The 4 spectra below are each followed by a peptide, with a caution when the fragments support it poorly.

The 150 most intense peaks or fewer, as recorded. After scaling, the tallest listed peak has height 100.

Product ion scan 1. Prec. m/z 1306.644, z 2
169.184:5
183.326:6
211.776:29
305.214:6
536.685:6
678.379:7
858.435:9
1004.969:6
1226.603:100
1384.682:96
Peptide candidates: no confident match

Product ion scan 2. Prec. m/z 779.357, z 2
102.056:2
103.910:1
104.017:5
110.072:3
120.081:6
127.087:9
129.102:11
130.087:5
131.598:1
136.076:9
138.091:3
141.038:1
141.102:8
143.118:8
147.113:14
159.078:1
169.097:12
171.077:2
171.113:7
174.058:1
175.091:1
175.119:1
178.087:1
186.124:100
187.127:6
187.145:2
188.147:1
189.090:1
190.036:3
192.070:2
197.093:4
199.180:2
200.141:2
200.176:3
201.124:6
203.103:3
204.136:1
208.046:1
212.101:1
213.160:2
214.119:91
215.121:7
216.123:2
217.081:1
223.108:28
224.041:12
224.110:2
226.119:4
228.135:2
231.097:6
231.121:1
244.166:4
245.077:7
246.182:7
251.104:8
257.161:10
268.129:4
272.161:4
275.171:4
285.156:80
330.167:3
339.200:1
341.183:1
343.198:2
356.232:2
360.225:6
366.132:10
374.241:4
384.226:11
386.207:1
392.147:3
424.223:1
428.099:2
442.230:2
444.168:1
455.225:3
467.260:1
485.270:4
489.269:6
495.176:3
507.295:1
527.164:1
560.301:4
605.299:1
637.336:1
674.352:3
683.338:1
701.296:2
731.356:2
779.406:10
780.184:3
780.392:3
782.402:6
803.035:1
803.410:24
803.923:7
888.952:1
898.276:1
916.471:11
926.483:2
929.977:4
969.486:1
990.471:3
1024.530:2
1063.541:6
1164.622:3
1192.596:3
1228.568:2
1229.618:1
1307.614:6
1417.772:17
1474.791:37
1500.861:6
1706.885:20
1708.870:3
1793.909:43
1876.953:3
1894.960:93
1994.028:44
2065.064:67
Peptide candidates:
* SYDEFLENADVQK [probable, 90%]
Molecular formula: C68H100N16O26
Fragment matches: 147.113 y1 +K; 275.171 y2 +Q; 374.241 y3 +V; 489.269 y4 +D; 560.301 y5 +A; 674.352 y6 +N; 916.471 y8 +LE; 1063.541 y9 +F; 1192.596 y10 +E; 1307.614 y11 +D; 251.104 b2 +SY; 366.132 b3 +D; 495.176 b4 +E; 129.102 y1-H2O; 130.087 y1-NH3; 257.161 y2-H2O; 356.232 y3-H2O; 223.108 a2; 102.056 immonium E; 120.081 immonium F; 136.076 immonium Y; 224.110 a2 M+1

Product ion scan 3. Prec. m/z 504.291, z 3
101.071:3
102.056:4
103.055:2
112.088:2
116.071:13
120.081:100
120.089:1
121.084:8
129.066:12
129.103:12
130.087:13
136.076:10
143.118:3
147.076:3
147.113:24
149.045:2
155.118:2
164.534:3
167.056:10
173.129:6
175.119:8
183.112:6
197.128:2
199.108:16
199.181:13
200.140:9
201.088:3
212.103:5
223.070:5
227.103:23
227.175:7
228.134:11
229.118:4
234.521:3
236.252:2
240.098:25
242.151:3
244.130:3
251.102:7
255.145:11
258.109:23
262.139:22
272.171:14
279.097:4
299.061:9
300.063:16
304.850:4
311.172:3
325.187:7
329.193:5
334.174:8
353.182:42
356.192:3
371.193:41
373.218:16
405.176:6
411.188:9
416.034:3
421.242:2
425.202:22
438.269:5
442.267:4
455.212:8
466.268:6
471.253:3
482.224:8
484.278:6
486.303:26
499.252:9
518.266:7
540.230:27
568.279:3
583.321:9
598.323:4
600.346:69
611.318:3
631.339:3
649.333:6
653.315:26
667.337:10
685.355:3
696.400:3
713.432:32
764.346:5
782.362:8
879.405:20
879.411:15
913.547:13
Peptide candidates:
* QVGE(me)AVSILNLTPR [probable, 85%]
Molecular formula: C66H115N19O21 | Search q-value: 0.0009
Fragment matches: 175.119 y1 +R; 272.171 y2 +P; 373.218 y3 +T; 486.303 y4 +L; 600.346 y5 +N; 713.432 y6 +L; 913.547 y8 +SI; 228.134 b2 +QV; 499.252 b5 +GE(me)A; 598.323 b6 +V; 685.355 b7 +S; 255.145 y2-NH3; 356.192 y3-NH3; 583.321 y5-NH3; 696.400 y6-NH3; 411.188 b4-NH3; 482.224 b5-NH3; 667.337 b7-H2O; 101.071 a1; 200.140 a2; 471.253 a5; 371.193 internal VGE(me)A; 442.267 internal LNLT; 112.088 immonium R-NH3

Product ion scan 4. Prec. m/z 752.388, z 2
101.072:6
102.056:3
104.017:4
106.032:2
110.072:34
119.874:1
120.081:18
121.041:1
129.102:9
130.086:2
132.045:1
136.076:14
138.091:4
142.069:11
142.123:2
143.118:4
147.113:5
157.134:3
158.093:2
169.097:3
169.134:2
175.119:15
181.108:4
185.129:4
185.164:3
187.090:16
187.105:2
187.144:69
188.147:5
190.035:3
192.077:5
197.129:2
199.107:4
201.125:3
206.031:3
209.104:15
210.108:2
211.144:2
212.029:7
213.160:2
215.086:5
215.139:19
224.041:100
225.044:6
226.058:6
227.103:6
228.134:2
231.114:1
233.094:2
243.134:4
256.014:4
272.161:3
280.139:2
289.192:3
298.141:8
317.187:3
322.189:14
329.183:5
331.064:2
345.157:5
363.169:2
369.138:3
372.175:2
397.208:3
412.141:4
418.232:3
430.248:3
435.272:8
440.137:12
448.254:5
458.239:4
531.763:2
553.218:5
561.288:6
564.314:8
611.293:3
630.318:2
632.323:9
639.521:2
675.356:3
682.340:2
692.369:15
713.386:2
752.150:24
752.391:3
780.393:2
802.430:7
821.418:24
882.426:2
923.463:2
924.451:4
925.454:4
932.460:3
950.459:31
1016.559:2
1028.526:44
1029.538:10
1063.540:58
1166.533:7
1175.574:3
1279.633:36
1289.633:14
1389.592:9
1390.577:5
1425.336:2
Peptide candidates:
* TIGGFPEAVAE(me)AAEK [probable, 85%]
* TIGGFPEAVAEAAE(me)K [unlikely, 5%]
The doubt is over which residue is modified.
Molecular formula: C67H106N16O23 | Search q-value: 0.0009
Fragment matches under the best match: 147.113 y1 +K; 418.232 y4 +AAE; 561.288 y5 +E(me); 632.323 y6 +A; 802.430 y8 +AV; 1028.526 y10 +PE; 1175.574 y11 +F; 1289.633 y13 +GG; 215.139 b2 +TI; 272.161 b3 +G; 329.183 b4 +G; 129.102 y1-H2O; 130.086 y1-NH3; 713.386 y7-H2O; 197.129 b2-H2O; 458.239 b5-H2O; 187.144 a2; 752.391 prec++; 228.134 internal IGG; 298.141 internal PEA; 397.208 internal PEAV; 102.056 immonium E; 120.081 immonium F; 188.147 a2 M+1; 1029.538 y10 M+1

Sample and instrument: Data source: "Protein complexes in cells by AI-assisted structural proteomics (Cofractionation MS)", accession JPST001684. This sample is of Bacillus subtilis subsp. subtilis str. 168 origin. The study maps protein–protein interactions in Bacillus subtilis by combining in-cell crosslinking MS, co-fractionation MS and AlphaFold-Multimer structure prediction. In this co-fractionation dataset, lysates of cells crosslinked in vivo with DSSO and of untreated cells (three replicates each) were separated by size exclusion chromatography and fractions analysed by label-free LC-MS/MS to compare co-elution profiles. The proteins were cleaved with trypsin. Note that the instrument was Q Exactive.